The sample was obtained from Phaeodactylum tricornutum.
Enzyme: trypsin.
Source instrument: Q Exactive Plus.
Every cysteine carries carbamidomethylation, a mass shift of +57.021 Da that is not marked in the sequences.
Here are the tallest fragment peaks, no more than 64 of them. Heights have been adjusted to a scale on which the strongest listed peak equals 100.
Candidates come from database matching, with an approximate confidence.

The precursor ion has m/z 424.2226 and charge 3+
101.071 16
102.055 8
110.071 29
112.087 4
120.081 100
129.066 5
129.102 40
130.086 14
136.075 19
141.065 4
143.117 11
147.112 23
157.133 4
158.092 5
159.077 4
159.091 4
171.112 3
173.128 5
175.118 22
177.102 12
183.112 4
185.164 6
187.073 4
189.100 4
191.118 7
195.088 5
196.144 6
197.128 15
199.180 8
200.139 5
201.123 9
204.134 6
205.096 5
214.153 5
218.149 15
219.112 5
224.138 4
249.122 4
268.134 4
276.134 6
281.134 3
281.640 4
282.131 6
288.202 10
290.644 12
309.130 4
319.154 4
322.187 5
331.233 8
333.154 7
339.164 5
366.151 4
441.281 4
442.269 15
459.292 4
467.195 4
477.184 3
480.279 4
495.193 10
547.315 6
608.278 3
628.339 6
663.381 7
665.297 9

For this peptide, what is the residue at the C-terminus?
Residue: lysine (K).

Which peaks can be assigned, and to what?
147.112 -> y1 | 218.149 -> y2 | 331.233 -> y3 | 459.292 -> y4 | 663.381 -> y6 | 309.130 -> b4 | 366.151 -> b5 | 495.193 -> b6 | 608.278 -> b7 | 665.297 -> b8 | 333.154 -> b8^2+ | 129.102 -> y1-H2O | 130.086 -> y1-NH3 | 200.139 -> y2-H2O | 201.123 -> y2-NH3 | 441.281 -> y4-H2O | 442.269 -> y4-NH3 | 477.184 -> b6-H2O | 281.134 -> a4 | 467.195 -> a6 | 143.117 -> LG-CO internal | 159.077 -> GE-CO internal | 171.112 -> LG internal | 177.102 -> GF-CO internal | 187.073 -> GE internal | 195.088 -> GH internal | 205.096 -> GF internal | 276.134 -> FQ internal | 101.071 -> immonium Q | 102.055 -> immonium E | 110.071 -> immonium H | 120.081 -> immonium F

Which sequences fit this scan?
1. GGGHGELGFQLAK	0.99

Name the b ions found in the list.
b4, b5, b6, b7 and b8.

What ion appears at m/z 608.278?
The m/z 608.278 peak is b7, meaning the first 7 residues (GGGHGEL), charge 1+.

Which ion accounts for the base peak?
The ion observed at m/z 120.081 is immonium F. It represents the immonium ion of phenylalanine.